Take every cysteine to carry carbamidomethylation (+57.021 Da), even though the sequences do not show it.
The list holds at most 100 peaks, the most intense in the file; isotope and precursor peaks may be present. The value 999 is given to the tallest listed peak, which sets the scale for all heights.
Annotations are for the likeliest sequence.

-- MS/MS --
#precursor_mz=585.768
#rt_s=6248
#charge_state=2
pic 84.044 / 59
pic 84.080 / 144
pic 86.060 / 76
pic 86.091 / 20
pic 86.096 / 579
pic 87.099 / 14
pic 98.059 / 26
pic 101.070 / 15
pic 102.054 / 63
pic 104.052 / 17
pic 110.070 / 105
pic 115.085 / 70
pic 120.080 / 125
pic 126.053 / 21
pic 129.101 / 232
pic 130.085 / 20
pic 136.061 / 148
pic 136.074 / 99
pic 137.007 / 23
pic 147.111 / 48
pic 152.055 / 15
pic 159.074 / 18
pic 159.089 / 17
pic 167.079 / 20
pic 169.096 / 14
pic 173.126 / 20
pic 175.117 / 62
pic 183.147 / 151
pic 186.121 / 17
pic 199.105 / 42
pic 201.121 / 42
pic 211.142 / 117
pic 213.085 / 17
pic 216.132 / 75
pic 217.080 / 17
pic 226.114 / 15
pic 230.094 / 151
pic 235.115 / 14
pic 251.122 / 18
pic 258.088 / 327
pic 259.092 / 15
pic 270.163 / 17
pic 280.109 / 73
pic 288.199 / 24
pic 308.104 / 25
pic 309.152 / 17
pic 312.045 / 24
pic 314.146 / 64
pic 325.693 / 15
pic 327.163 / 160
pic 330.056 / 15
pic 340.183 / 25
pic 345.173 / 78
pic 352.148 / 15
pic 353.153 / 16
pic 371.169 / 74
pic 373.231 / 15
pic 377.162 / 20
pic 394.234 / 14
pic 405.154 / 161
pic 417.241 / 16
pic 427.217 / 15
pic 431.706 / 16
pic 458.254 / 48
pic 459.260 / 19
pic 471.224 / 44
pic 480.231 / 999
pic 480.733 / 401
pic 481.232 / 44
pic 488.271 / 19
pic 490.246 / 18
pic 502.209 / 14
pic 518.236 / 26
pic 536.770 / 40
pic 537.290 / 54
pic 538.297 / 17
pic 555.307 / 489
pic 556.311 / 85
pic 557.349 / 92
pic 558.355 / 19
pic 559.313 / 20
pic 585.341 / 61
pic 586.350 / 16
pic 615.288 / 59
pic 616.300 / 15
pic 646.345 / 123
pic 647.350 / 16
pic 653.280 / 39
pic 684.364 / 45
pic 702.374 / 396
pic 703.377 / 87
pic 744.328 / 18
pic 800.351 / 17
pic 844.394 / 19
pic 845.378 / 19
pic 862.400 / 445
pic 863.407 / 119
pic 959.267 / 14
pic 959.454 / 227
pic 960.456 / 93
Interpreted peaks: y1+ at 147.111; y5+ at 653.280; y6+ at 800.351; b2+ at 211.142; b3+ at 371.169; b4+ at 518.236; b5+ at 615.288; y1-H2O+ at 129.101; y1-NH3+ at 130.085; y2-H3PO4+ at 216.132; y3-H3PO4+ at 345.173; y4-H3PO4+ at 458.254; y5-H3PO4+ at 555.307; y6-H3PO4+ at 702.374; y7-H3PO4+ at 862.400; y7-H3PO4++ at 431.706; y8-H3PO4+ at 959.454; y8-H3PO4++ at 480.231; a2+ at 183.147; a4+ at 490.246; parent-H3PO4++ at 536.770; int(PC-CO) at 230.094; int(PC) at 258.088; int(CF-CO) at 280.109; int(CF) at 308.104; int(PIE) at 340.183; int(PCF) at 405.154; int(PCFPIE) at 744.328; immonium E-H2O at 84.044; immonium K-NH3 at 84.080; immonium L/I at 86.096; immonium E at 102.054; immonium F at 120.080; immonium L/I iso1 at 87.099; int(PC) iso1 at 259.092; y4-H3PO4+ iso1 at 459.260; y8-H3PO4++ iso1 at 480.733; y8-H3PO4++ iso2 at 481.232; y5-H3PO4+ iso1 at 556.311; y6-H3PO4+ iso1 at 703.377; y7-H3PO4+ iso1 at 863.407; y8-H3PO4+ iso1 at 960.456
Top candidate: IPCFPIES(ph)K
Chance of being right: 0.99
Share of listed intensity explained: 76%; Cleavages seen: 5 of 8; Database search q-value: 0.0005; Protein: Microtubule-associated protein 2 (Map2, P15146); Observed mass: 1169.521 Da

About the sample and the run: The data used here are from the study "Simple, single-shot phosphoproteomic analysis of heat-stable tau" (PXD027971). The study covers Macaca mulatta and Rattus norvegicus. Proteins were subjected to digestion with trypsin. Acquisition was done on Q Exactive.